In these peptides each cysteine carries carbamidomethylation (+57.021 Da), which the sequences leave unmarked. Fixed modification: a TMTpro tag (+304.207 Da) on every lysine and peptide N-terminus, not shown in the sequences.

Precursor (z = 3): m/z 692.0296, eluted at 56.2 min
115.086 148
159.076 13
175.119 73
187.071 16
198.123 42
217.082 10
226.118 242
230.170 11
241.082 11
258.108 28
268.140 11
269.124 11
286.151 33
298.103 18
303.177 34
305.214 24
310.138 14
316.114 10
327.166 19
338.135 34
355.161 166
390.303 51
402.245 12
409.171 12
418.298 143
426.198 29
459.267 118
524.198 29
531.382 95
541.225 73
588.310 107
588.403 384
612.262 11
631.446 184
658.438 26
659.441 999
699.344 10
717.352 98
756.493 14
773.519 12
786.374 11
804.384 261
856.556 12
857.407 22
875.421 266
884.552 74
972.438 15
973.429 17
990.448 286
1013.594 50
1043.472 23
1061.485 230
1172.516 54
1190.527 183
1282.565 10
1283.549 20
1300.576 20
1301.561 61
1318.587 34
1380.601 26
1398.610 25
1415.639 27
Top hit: LLGAPQEADASEEGVQR [confident, 99%]
Mods: only the fixed ones | Chemical formula: C81[13C]7H145N23[15N]2O32 | Precursor mass error: +0.3 ppm | Organism: Rattus norvegicus | Observed mass: 2073.067 Da | Order not shown by the fragments: none
Fragment assignments:
115.086 148 ?
159.076 13 internal AS
175.119 73 y1
187.071 16 internal AD
198.123 42 internal PQ-CO
217.082 10 internal SE
226.118 242 internal PQ
230.170 11 ?
241.082 11 ?
258.108 28 internal QE
268.140 11 ?
269.124 11 ?
286.151 33 y2-NH3
298.103 18 internal EAD-H2O
303.177 34 y2
305.214 24 whole tag
310.138 14 ?
316.114 10 internal EAD
327.166 19 ?
338.135 34 ?
355.161 166 internal PQE
390.303 51 a1
402.245 12 y3
409.171 12 ?
418.298 143 b1
426.198 29 internal APQE
459.267 118 y4
524.198 29 ?
531.382 95 b2
541.225 73 internal PQEAD
588.310 107 y5
588.403 384 b3
612.262 11 internal PQEADA
631.446 184 a4
658.438 26 ?
659.441 999 b4
699.344 10 y6-H2O
717.352 98 y6
756.493 14 b5
773.519 12 ?
786.374 11 y7-H2O
804.384 261 y7
856.556 12 a6
857.407 22 y8-H2O
875.421 266 y8
884.552 74 b6
972.438 15 y9-H2O
973.429 17 y9-NH3
990.448 286 y9
1013.594 50 b7
1043.472 23 y10-H2O
1061.485 230 y10
1172.516 54 y11-H2O
1190.527 183 y11
1282.565 10 ?
1283.549 20 ?
1300.576 20 y12-H2O
1301.561 61 y12-NH3
1318.587 34 y12
1380.601 26 ?
1398.610 25 y13-NH3
1415.639 27 y13

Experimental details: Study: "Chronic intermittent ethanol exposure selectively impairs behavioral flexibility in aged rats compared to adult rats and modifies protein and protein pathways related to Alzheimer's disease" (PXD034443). Species sampled: Rattus norvegicus. The sample: material: hippocampus; time: aged (70 weeks old at start); tmt mix: ethanol gavage and water gavage rats; fraction: 20. The proteins were cleaved with trypsin. Data were collected on Q Exactive HF.